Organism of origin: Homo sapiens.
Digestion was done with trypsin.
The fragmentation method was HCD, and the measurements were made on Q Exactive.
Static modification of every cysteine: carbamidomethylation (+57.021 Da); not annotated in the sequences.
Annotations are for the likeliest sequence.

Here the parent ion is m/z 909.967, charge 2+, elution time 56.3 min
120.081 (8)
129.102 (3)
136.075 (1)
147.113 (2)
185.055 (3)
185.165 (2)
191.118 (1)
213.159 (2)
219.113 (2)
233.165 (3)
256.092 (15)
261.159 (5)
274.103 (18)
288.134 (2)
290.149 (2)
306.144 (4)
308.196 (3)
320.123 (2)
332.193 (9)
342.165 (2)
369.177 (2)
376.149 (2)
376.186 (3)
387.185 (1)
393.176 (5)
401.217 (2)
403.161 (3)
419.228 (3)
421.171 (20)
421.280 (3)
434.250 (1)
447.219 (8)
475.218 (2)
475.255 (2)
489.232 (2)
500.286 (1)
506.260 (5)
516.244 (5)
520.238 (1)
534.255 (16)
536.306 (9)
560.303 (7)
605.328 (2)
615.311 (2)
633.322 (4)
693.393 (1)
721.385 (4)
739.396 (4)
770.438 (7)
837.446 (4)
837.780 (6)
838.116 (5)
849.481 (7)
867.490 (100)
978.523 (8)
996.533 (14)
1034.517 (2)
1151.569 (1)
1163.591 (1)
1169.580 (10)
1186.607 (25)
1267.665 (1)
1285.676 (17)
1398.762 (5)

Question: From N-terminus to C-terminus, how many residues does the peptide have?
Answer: Peptide length = 17 residues.

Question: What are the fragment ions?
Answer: 147.11: y1+, 332.19: y4+, 447.22: y5+, 560.30: y6+, 770.44: y8+, 867.49: y9+, 434.25: y9++, 996.53: y10+, 1186.61: y11+, 1285.68: y12+, 1398.76: y13+, 274.10: b3+, 421.17: b4+, 534.26: b5+, 633.32: b6+, 129.10: y1-H2O+, 849.48: y9-H2O+, 978.52: y10-H2O+, 1169.58: y11-NH3+, 1267.67: y12-H2O+, 185.06: b2-H2O+, 256.09: b3-H2O+, 403.16: b4-H2O+, 516.24: b5-H2O+, 615.31: b6-H2O+, 393.18: a4+, 506.26: a5+, 605.33: a6+, 185.17: LV-CO internal, 191.12: AF-CO internal, 213.16: LV internal, 219.11: AF internal, 233.17: FL-CO internal, 261.16: FL internal, 288.13: SAF-H2O internal, 290.15: VW[Trp->Kynurenin] internal, 306.14: SAF internal, 308.20: PPI internal, 320.12: W[Trp->Kynurenin]E internal, 419.23: SAFL internal, 421.28: PPII internal, 536.31: PPIID internal, 120.08: imm F

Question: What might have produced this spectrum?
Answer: DSAFLVW[Trp->Kynurenin]EPPIIDGGAK
Est. probability: 90%

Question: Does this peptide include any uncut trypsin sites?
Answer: None.

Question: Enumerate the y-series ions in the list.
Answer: y1, y4, y5, y6, y8, y9, y10, y11, y12 and y13.

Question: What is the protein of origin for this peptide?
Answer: Titin (TTN, Q8WZ42), residues 25057 to 25073.

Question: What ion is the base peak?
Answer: Identity of m/z 867.490: y9+ - the last 9 residues (PPIIDGGAK), charge 1+.